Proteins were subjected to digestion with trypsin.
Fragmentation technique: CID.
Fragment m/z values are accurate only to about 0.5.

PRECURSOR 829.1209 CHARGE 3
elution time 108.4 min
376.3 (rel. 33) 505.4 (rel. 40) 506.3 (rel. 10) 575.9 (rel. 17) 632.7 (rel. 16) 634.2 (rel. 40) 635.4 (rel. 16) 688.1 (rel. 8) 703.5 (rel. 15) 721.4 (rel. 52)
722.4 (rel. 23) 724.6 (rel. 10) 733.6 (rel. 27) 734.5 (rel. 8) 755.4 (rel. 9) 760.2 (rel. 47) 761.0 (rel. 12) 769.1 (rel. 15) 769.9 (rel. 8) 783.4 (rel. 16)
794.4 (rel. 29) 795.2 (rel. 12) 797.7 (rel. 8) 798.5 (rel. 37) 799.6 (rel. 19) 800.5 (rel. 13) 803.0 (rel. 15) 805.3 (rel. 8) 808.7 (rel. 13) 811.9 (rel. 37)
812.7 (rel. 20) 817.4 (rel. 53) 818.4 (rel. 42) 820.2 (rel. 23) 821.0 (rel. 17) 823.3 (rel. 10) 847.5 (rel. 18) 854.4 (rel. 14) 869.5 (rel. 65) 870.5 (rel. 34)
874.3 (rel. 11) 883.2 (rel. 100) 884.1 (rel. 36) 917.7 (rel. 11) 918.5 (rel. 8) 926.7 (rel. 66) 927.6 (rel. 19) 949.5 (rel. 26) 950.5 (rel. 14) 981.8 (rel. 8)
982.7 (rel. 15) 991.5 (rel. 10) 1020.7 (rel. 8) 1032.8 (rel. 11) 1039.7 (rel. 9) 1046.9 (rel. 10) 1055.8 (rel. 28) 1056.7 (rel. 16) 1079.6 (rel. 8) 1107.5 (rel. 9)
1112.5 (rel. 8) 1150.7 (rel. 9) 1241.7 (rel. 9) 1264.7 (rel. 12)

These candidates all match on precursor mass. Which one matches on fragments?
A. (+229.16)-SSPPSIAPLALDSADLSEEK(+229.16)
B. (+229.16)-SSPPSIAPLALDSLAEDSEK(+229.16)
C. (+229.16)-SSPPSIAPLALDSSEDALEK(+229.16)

A = (+229.16)-SSPPSIAPLALDSADLSEEK(+229.16). Match counts for b and y ions: 14 for A, 11 for B and 11 for C.

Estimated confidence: secure, 99%
Marked peaks: y1 376.3; y2 505.4; y2 13C 506.3; b10^2 575.9; b11^2 632.7; y3 634.2; y3 13C 635.4; y4 721.4; y4 13C 722.4; b13-18^2 724.6; b13^2 733.6; b14-18^2 or y12^2 760.2; b14^2 769.1; b6 798.5; b6 13C 799.6; b15-18^2 or y5-17 817.4; precursor-18^3 823.3; b7 869.5; b7 13C 870.5; b16^2 883.2; b17-18^2 917.7; b17^2 926.7; y6 949.5; y6 13C 950.5; b18-18^2 981.8; b18^2 991.5; y7 1020.7; b19^2 1055.8; b9 1079.6; y8 1107.5; b10 1150.7